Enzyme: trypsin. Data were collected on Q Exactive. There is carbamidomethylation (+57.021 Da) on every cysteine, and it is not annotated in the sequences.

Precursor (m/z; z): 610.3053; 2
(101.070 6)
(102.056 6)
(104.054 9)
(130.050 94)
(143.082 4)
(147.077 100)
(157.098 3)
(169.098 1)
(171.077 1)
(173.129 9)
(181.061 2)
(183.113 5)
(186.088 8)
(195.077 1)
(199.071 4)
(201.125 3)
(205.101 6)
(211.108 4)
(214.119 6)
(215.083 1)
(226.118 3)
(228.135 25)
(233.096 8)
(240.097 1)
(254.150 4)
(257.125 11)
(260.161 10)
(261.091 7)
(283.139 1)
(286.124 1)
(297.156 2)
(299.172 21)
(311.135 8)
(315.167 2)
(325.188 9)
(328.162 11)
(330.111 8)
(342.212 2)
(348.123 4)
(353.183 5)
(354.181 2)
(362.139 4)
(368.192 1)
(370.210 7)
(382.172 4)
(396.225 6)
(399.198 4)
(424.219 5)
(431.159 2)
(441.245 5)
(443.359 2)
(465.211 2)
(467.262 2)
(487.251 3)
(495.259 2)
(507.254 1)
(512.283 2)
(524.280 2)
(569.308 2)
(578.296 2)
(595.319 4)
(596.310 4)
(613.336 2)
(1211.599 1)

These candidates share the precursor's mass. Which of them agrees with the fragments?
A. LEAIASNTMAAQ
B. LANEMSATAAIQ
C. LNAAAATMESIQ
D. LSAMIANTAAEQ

LNAAAATMESIQ (C). Matched b and y ion counts: 1 for A, 3 for B, 8 for C and 2 for D.

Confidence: 98%
Annotated peaks:
immonium Q: 101.070
immonium E: 102.056
immonium M: 104.054
y1-NH3: 130.050
int(AA): 143.082
y1: 147.077
int(SI-CO): 173.129
int(SI-H2O): 183.113
int(NA): 186.088
int(SI): 201.125
int(TM-CO): 205.101
b2-NH3: 211.108
int(AAA): 214.119
int(TM-H2O): 215.083
b2: 228.135
int(TM): 233.096
int(NAA): 257.125
y2: 260.161
int(ME): 261.091
b3: 299.172
int(AAAT): 315.167
int(NAAA): 328.162
int(MES-H2O): 330.111
a4: 342.212
int(MES): 348.123
b4-NH3: 353.183
int(TME): 362.139
b4: 370.210
b5-NH3: 424.219
b5: 441.245
b6-NH3: 495.259
b6: 512.283
b7-H2O: 595.319
b7-NH3: 596.310
b7: 613.336